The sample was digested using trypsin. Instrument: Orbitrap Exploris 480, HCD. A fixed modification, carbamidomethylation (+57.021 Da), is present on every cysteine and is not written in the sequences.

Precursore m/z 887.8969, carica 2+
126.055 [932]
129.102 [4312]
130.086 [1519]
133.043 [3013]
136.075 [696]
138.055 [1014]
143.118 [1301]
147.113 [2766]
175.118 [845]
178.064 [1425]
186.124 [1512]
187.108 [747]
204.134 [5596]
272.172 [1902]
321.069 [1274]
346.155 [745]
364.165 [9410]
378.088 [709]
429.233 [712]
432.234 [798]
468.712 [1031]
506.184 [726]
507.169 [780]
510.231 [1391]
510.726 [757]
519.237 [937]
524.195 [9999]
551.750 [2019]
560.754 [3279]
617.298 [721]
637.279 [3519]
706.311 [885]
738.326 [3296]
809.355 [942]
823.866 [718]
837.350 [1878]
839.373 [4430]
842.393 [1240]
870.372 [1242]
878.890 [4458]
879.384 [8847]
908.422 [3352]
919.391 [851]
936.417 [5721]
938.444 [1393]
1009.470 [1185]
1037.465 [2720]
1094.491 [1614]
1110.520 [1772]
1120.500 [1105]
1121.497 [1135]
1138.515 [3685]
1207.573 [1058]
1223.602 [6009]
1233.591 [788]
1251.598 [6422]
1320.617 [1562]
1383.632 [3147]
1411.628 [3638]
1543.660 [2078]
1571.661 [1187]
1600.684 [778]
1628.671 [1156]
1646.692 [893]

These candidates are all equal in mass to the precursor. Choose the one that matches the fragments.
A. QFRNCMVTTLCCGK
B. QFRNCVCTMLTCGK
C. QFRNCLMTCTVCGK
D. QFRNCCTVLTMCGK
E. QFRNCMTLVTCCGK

Option A: QFRNCMVTTLCCGK. How many b and y ions match? 21 for A, 9 for B, 9 for C, 9 for D and 13 for E.

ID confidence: almost certain, 99%
Peak labels: 129.102 y1-H2O, 130.086 y1-NH3, 133.043 immonium C(cam), 147.113 y1, 186.124 y2-H2O, 187.108 y2-NH3, 204.134 y2, 321.069 CC internal, 346.155 y3-H2O, 364.165 y3, 378.088 CCG internal, 432.234 b3, 468.712 b7++, 506.184 y4-H2O, 507.169 y4-NH3, 510.231 b8-H2O++, 510.726 b8-NH3++, 519.237 b8++, 524.195 y4, 560.754 b9-H2O++, 617.298 b10-H2O++, 637.279 y5, 706.311 b5, 738.326 y6, 809.355 a6, 823.866 y13++, 837.350 b6, 839.373 y7, 878.890 precursor-H2O++, 879.384 precursor-NH3++, 908.422 a7, 919.391 b7-NH3, 936.417 b7, 938.444 y8, 1009.470 a8, 1037.465 b8, 1110.520 a9, 1120.500 b9-H2O, 1121.497 b9-H2O iso1, 1138.515 b9, 1223.602 a10, 1233.591 b10-H2O, 1251.598 b10, 1383.632 a11, 1411.628 b11, 1543.660 a12, 1571.661 b12, 1600.684 a13, 1628.671 b13